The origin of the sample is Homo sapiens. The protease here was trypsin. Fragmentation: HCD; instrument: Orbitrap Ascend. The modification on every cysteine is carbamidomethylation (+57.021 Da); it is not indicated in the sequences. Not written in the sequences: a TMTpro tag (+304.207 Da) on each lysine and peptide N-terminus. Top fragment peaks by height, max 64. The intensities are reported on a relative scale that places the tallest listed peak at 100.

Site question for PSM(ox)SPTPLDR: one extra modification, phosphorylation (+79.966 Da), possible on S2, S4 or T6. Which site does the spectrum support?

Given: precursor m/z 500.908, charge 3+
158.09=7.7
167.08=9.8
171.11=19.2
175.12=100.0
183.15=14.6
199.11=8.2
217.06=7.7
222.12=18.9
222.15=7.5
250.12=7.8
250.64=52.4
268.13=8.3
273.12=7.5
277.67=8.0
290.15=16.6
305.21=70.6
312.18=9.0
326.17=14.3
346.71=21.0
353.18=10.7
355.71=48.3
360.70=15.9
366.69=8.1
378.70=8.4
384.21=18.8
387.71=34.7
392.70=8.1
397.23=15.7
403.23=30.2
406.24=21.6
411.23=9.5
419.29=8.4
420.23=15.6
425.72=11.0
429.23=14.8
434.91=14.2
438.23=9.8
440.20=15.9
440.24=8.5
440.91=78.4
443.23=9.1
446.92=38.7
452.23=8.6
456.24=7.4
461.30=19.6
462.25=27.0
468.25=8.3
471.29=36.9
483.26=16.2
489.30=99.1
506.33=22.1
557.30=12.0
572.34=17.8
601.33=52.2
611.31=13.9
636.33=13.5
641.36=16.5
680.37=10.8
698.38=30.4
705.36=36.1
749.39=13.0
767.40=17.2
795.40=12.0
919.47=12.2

The modification is located at S4, i.e. PSM(ox)S(ph)PTPLDR. The assignment to S4 agrees with b2 at 489.30 and b3 at 636.33, while the assignment to S2 does not. Take y5 at 601.33 and y6 at 698.38: this evidence fits S4 and not T6.

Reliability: confident, 99%
Peak labels:
mz,ion
175.12,y1
290.15,y2
403.23,y3
250.64,y4 2+
601.33,y5
698.38,y6
489.30,b2
636.33,b3
158.09,y1-NH3
273.12,y2-NH3
483.26,y4-NH3
680.37,y6-H2O
767.40,y7-H3PO4
384.21,y7-H3PO4 2+
471.29,b2-H2O
572.34,b3-CH4SO
705.36,b4-H3PO4
461.30,a2
468.25,parent-H3PO4 3+
171.11,internal-PT-CO
199.11,internal-PT
326.17,internal-PLD
305.21,whole tag